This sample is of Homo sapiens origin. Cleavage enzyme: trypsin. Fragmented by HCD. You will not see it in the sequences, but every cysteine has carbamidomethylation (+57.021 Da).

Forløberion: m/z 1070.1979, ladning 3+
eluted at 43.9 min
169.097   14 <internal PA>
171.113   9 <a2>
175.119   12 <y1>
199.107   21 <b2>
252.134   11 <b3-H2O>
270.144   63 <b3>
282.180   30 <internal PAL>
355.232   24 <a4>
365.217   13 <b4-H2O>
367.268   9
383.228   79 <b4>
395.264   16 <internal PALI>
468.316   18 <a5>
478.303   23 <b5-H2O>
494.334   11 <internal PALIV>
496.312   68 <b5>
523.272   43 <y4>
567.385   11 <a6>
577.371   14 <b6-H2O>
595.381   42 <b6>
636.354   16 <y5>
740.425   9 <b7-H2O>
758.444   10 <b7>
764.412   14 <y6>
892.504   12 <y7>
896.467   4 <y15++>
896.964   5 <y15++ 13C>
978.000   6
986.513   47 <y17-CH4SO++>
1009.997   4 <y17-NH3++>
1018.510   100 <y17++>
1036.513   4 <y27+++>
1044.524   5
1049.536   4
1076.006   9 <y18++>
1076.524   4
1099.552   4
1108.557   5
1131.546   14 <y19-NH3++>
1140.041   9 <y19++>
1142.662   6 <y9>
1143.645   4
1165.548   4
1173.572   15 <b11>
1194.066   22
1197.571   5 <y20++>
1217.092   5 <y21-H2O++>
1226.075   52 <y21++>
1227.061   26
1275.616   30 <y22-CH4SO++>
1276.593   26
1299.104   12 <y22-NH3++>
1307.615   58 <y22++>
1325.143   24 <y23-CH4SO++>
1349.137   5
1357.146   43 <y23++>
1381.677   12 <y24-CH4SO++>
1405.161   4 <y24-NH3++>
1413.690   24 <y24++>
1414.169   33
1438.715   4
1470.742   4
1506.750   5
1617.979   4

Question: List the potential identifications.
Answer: TPALIVYGDQDPM[Oxidation]GQTSFEHLKQLPNHR (0.99)